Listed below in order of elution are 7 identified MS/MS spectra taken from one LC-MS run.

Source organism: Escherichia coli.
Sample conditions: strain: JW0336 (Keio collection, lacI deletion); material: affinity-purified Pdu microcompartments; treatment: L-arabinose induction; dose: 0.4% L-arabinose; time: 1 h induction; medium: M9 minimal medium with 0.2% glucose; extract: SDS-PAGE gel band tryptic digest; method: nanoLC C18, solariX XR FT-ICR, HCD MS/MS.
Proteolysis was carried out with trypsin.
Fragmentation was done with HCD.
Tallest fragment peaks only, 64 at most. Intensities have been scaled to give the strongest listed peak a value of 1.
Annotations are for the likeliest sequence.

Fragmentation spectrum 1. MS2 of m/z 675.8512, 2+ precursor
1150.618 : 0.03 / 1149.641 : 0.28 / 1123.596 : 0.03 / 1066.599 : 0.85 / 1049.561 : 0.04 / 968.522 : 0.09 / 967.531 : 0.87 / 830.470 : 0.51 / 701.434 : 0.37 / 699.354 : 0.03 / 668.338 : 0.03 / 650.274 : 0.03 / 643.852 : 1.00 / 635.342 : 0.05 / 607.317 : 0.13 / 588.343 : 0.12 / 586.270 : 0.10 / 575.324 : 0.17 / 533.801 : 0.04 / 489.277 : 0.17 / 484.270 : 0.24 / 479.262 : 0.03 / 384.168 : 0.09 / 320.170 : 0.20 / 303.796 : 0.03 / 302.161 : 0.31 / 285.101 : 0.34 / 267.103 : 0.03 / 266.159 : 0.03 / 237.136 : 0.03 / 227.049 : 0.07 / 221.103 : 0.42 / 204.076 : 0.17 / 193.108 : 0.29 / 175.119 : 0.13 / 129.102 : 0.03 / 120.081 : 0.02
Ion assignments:
m/z 175.119: y1
m/z 221.103: b2-CH4SO
m/z 237.136: internal VH
m/z 285.101: b2
m/z 320.170: b3-CH4SO
m/z 384.168: b3
m/z 479.262: internal VHEL
m/z 484.270: y8²⁺
m/z 489.277: y4
m/z 533.801: y9²⁺
m/z 575.324: y10-CH4SO²⁺
m/z 586.270: b5-CH4SO
m/z 588.343: y5
m/z 607.317: y10²⁺
m/z 643.852: parent-CH4SO²⁺
m/z 650.274: b5
m/z 699.354: b6-CH4SO
m/z 701.434: y6
m/z 830.470: y7
m/z 967.531: y8
m/z 1049.561: y9-NH3
m/z 1066.599: y9
m/z 1149.641: y10-CH4SO
Interpretation: HM[+15.9949]VHELVSNLR (confidence 99%)
Modified residues: oxidation on M2
Molecular formula: C57H95N19O17S
Mass error: +0.3 ppm
Bond coverage: 8 of 10

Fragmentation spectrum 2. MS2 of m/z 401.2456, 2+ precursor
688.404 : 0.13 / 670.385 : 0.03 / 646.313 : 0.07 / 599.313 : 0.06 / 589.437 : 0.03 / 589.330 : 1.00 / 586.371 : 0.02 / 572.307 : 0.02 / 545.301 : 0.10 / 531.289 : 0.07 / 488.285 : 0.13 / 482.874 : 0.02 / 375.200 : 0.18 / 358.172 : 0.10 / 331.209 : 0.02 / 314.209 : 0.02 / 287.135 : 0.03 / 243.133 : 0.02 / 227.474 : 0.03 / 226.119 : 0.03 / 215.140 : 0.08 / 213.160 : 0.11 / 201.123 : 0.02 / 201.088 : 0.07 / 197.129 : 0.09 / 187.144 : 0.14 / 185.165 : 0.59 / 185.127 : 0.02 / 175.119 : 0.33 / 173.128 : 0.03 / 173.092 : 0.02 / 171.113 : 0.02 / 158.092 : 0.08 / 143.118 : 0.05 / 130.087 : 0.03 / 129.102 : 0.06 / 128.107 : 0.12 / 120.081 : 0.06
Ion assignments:
m/z 158.092: y1-NH3
m/z 173.092: internal AE-CO
m/z 173.128: internal VT-CO
m/z 175.119: y1
m/z 185.127: internal LA
m/z 185.165: a2
m/z 187.144: internal TL-CO
m/z 197.129: internal TL-H2O
m/z 201.088: internal AE
m/z 201.123: internal VT
m/z 213.160: b2
m/z 215.140: internal TL
m/z 287.135: y2-NH3
m/z 314.209: b3
m/z 358.172: y3-NH3
m/z 375.200: y3
m/z 488.285: y4
m/z 572.307: y5-NH3
m/z 589.330: y5
m/z 670.385: y6-H2O
m/z 688.404: y6
Interpretation: LVTLAER (confidence 99%)
Modified residues: none
Molecular formula: C35H64N10O11
Mass error: +1.3 ppm
Bond coverage: 5 of 6

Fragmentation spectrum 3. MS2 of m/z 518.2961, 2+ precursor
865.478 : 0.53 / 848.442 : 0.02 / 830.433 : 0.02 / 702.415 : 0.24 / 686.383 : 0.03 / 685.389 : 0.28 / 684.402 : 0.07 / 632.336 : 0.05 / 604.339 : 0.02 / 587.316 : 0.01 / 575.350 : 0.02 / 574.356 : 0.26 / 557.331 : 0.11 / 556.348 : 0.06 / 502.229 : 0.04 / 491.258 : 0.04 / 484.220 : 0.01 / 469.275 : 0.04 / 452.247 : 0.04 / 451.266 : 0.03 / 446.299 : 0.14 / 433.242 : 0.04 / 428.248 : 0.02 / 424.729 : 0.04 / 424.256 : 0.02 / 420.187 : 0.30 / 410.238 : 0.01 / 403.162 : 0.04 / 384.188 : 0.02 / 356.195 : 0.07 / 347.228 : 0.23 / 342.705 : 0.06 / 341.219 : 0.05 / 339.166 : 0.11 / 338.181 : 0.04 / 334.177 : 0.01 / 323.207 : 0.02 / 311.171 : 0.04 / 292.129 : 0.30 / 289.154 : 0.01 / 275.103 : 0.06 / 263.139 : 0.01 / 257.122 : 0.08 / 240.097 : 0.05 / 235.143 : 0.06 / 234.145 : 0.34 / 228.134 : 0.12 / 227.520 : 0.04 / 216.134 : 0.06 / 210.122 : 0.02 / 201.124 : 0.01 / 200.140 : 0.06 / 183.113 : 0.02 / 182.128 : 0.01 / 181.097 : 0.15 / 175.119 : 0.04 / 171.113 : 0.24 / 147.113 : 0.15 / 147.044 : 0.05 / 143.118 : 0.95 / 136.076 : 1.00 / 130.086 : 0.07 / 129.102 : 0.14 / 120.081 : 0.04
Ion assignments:
m/z 129.102: y1-H2O
m/z 130.086: y1-NH3
m/z 136.076: imm Y
m/z 143.118: a2
m/z 147.113: y1
m/z 171.113: b2
m/z 183.113: internal IS-H2O
m/z 200.140: internal QV-CO
m/z 201.124: internal IS
m/z 216.134: y2-H2O
m/z 228.134: internal QV
m/z 234.145: y2
m/z 235.143: internal VY-CO
m/z 257.122: internal QQ
m/z 263.139: internal VY
m/z 292.129: internal YQ
m/z 334.177: b3
m/z 341.219: internal QVI
m/z 342.705: y6-H2O²⁺
m/z 347.228: y3
m/z 356.195: internal QQV
m/z 420.187: internal YQQ
m/z 424.729: y7-NH3²⁺
m/z 428.248: internal QVIS
m/z 433.242: y7²⁺
m/z 446.299: y4
m/z 469.275: internal QQVI
m/z 556.348: y5-H2O
m/z 557.331: y5-NH3
m/z 574.356: y5
m/z 684.402: y6-H2O
m/z 685.389: y6-NH3
m/z 702.415: y6
m/z 865.478: y7
Interpretation: AVYQQVISK (confidence 99%)
Modified residues: none
Molecular formula: C47H78N12O14
Mass error: +1.5 ppm
Bond coverage: 7 of 8

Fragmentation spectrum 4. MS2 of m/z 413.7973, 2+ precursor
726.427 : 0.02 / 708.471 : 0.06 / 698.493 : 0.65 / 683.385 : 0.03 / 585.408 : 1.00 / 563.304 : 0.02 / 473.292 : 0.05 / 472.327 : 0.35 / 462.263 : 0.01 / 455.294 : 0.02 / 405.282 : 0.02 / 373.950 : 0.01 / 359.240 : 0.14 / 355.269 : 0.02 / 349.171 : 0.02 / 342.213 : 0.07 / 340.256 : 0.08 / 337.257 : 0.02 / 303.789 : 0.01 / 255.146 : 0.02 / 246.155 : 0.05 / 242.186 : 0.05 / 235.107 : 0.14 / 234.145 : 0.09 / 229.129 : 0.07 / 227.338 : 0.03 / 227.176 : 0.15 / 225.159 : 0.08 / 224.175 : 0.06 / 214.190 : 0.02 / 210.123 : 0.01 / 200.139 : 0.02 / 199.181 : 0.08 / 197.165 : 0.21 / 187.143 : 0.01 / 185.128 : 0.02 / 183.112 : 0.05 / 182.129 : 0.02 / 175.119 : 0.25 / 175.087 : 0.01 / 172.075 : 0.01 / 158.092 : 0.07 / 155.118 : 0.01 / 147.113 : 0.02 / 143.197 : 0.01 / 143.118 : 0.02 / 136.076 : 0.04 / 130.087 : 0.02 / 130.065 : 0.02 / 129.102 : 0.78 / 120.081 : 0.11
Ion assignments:
m/z 158.092: y1-NH3
m/z 175.119: y1
m/z 185.128: internal LA
m/z 199.181: internal LL-CO
m/z 214.190: a2
m/z 224.175: b2-H2O
m/z 225.159: b2-NH3
m/z 227.176: internal LL
m/z 229.129: y2-NH3
m/z 242.186: b2
m/z 246.155: y2
m/z 337.257: b3-H2O
m/z 342.213: y3-NH3
m/z 355.269: b3
m/z 359.240: y3
m/z 405.282: parent-NH3²⁺
m/z 455.294: y4-NH3
m/z 472.327: y4
m/z 585.408: y5
m/z 698.493: y6
Interpretation: KLLILAR (confidence 99%)
Modified residues: none
Molecular formula: C39H75N11O8
Mass error: +0.0 ppm
Bond coverage: 6 of 6

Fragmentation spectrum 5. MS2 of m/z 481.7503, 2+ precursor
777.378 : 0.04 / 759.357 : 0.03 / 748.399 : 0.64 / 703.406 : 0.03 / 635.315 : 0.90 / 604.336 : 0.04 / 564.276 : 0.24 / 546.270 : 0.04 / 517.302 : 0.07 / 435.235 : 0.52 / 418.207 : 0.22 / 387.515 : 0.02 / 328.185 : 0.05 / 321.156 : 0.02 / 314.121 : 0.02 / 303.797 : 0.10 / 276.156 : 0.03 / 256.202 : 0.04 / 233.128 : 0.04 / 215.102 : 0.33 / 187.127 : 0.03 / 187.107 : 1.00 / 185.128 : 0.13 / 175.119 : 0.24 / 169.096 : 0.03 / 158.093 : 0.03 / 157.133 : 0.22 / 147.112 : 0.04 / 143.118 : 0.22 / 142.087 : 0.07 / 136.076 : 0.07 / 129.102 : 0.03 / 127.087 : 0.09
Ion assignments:
m/z 136.076: imm Y
m/z 157.133: internal IA-CO
m/z 158.093: y1-NH3
m/z 175.119: y1
m/z 185.128: internal IA
m/z 187.107: a2
m/z 215.102: b2
m/z 321.156: y2-NH3
m/z 328.185: b3
m/z 418.207: y3-NH3
m/z 435.235: y3
m/z 546.270: y4-H2O
m/z 564.276: y4
m/z 635.315: y5
m/z 748.399: y6
Interpretation: DVIAEPYR (confidence 99%)
Modified residues: none
Molecular formula: C43H67N11O14
Mass error: -0.9 ppm
Bond coverage: 5 of 7

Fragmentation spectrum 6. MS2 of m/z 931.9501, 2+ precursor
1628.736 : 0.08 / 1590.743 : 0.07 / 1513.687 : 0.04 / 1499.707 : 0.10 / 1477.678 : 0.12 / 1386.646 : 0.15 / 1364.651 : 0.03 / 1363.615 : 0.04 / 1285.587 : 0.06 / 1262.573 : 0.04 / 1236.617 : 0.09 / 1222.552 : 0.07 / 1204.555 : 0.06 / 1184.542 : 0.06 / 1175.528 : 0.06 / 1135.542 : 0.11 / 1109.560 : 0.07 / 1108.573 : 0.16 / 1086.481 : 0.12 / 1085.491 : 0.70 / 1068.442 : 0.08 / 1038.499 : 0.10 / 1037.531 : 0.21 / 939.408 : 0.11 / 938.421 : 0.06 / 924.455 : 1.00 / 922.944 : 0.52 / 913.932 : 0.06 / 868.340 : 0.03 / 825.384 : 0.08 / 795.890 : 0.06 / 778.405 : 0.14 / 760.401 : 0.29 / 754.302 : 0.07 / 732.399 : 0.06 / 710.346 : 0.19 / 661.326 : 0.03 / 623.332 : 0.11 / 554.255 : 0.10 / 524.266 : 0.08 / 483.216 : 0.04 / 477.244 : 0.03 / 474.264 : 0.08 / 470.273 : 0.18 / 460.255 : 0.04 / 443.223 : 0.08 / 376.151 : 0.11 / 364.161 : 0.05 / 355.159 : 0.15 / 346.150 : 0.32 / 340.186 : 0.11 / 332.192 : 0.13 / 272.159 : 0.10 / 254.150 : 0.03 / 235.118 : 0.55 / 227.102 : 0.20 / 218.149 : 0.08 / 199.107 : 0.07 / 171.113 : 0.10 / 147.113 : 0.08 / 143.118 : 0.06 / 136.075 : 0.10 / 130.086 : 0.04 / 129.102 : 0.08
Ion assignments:
m/z 129.102: y1-H2O
m/z 130.086: y1-NH3
m/z 136.075: imm Y
m/z 147.113: y1
m/z 199.107: internal PE-CO
m/z 218.149: y2
m/z 227.102: internal PE
m/z 235.118: b2
m/z 332.192: y3
m/z 340.186: internal PEI
m/z 346.150: b3-H2O
m/z 364.161: b3
m/z 376.151: internal PYD
m/z 443.223: y4-NH3
m/z 460.255: y4
m/z 477.244: b4
m/z 661.326: b6-H2O
m/z 710.346: y6
m/z 754.302: internal PYDSYQ
m/z 760.401: b7-H2O
m/z 778.405: b7
m/z 825.384: y7
m/z 922.944: parent-H2O²⁺
m/z 1085.491: y9
m/z 1135.542: b10-H2O
m/z 1184.542: y10
m/z 1222.552: b11-H2O
m/z 1285.587: y11
m/z 1386.646: y12
m/z 1513.687: b13-H2O
m/z 1628.736: b14-NH3
Interpretation: HPEITTVPYDSYQNAK (confidence 99%)
Modified residues: none
Molecular formula: C83H123N21O28
Mass error: +0.5 ppm
Bond coverage: 12 of 15

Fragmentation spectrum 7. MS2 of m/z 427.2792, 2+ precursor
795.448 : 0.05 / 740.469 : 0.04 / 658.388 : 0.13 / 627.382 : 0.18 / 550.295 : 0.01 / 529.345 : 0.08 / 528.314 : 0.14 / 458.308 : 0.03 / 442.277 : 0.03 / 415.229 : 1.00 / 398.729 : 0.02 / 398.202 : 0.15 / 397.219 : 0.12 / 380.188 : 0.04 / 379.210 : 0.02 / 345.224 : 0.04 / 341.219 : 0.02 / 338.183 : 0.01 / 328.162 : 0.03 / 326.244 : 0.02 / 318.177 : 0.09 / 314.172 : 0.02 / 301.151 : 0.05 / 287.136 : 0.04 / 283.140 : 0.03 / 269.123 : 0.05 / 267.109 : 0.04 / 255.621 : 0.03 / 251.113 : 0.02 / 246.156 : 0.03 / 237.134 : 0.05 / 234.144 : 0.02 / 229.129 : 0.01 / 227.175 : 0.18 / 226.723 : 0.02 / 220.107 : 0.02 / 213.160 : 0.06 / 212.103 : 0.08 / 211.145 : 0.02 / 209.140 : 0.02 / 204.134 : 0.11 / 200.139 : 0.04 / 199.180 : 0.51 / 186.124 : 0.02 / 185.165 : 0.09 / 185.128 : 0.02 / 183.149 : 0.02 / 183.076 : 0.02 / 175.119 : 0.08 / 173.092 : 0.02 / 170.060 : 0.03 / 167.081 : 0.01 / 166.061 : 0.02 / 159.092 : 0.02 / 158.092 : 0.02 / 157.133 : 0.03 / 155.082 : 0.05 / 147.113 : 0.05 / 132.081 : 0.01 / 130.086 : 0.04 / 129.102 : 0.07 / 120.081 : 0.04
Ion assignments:
m/z 129.102: y1-H2O
m/z 130.086: y1-NH3
m/z 147.113: y1
m/z 183.149: internal IP-CO
m/z 185.165: internal IV-CO
m/z 186.124: y2-H2O
m/z 199.180: a2
m/z 204.134: y2
m/z 211.145: internal IP
m/z 212.103: internal PN
m/z 213.160: internal IV
m/z 227.175: b2
m/z 269.123: internal PNG
m/z 301.151: y3-NH3
m/z 318.177: y3
m/z 326.244: b3
m/z 397.219: y4-H2O
m/z 398.202: y4-NH3
m/z 415.229: y4
m/z 528.314: y5
m/z 627.382: y6
m/z 740.469: y7
Interpretation: IIVIPNGK (confidence 99%)
Modified residues: none
Molecular formula: C40H72N10O10
Mass error: +0.7 ppm
Bond coverage: 7 of 7
Likely co-fragmented peptide: EAALVHEALVAR, charge 3, m/z 426.91; its peaks: y1 175.119, y2 246.156, y3 345.224, y4 458.308, y5 529.345, y6 658.388, y7 795.448